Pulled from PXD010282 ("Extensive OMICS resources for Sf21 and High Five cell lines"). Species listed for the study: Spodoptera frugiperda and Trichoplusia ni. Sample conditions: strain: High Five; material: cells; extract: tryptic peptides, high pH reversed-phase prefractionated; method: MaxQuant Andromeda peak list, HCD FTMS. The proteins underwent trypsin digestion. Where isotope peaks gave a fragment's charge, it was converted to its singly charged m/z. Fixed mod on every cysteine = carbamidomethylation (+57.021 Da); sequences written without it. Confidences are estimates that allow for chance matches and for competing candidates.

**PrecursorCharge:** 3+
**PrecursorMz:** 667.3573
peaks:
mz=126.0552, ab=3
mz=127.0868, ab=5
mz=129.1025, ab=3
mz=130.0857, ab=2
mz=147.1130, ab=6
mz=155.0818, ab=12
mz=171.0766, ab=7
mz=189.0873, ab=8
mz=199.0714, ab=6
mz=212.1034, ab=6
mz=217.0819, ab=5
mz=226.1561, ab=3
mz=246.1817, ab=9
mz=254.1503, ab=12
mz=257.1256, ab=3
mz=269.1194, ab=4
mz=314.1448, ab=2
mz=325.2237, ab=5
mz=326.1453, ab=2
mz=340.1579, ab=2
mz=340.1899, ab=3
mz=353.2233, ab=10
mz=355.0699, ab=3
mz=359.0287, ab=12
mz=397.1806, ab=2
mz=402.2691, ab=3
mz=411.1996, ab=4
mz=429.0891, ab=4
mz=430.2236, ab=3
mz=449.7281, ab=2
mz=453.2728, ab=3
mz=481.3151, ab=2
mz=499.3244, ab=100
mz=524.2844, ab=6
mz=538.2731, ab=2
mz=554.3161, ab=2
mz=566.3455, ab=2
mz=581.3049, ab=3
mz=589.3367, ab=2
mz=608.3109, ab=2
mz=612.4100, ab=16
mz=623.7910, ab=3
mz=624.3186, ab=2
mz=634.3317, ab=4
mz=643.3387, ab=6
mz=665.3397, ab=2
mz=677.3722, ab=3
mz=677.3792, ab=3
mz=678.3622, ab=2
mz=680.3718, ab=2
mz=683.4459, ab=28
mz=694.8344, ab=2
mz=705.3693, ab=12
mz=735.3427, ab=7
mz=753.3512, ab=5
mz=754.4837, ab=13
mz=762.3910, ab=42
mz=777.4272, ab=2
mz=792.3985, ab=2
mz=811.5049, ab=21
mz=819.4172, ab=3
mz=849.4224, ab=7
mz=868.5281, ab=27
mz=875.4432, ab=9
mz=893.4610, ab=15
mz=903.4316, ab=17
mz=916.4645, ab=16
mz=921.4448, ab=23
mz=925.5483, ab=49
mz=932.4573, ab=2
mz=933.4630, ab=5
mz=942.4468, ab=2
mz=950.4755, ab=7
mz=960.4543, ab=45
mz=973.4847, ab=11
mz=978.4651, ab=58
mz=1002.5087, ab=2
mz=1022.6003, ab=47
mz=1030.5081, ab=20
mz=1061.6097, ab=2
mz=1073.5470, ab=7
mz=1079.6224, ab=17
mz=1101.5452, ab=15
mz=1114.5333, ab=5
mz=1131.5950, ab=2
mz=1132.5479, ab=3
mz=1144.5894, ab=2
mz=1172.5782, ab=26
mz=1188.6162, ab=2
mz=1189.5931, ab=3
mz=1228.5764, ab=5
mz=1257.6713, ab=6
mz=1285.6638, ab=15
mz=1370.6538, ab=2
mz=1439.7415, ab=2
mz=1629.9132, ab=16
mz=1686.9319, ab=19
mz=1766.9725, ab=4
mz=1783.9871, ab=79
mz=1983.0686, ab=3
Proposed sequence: ESPGPREPAGPGGGAAIPGVVK
Match confidence: 99%
Alternatives: none close
Modifications: none
Formula: C87H142N26O28
Calculated monoisotopic mass: 1999.0487 Da
Explained intensity: 67%
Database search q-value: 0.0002
From protein: Insulin-degrading enzyme (LOC113505516, A0A7E5WU41)
Position in protein: 16-37
Organism: Trichoplusia ni
Measured neutral mass: 1999.050 Da
Marked peaks: 147.1130 [y(1)+ +K] | 246.1817 [y(2)+ +V] | 402.2691 [y(4)+ +GV] | 499.3244 [y(5)+ +P] | 612.4100 [y(6)+ +I] | 683.4459 [y(7)+ +A] | 754.4837 [y(8)+ +A] | 811.5049 [y(9)+ +G] | 868.5281 [y(10)+ +G] | 925.5483 [y(11)+ +G] | 1022.6003 [y(12)+ +P] | 1079.6224 [y(13)+ +G] | 1629.9132 [y(18)+] | 1686.9319 [y(19)+ +G] | 1783.9871 [y(20)+ +P] | 217.0819 [b(2)+ +ES] | 753.3512 [b(7)+] | 921.4448 [b(9)+ +PA] | 978.4651 [b(10)+ +G] | 1132.5479 [b(12)+ +PG] | 623.7910 [b(14)++ +GG] | 694.8344 [b(16)++ +AA] | 129.1025 [y(1)-H2O+] | 130.0857 [y(1)-NH3+] | 680.3718 [y(16)-NH3++] | 1766.9725 [y(20)-NH3+] | 199.0714 [b(2)-H2O+] | 735.3427 [b(7)-H2O+] | 903.4316 [b(9)-H2O+] | 960.4543 [b(10)-H2O+] | 1114.5333 [b(12)-H2O+] | 1228.5764 [b(14)-H2O+] | 1370.6538 [b(16)-H2O+] | 189.0873 [a(2)+] | 950.4755 [a(10)+] | 127.0868 [int. PG-CO] | 155.0818 [int. PG] | 212.1034 [int. GPG] | 254.1503 [int. PGV] | 257.1256 [int. GGAA] | 411.1996 [int. PGGGAA] | 634.3317 [int. PGPREP]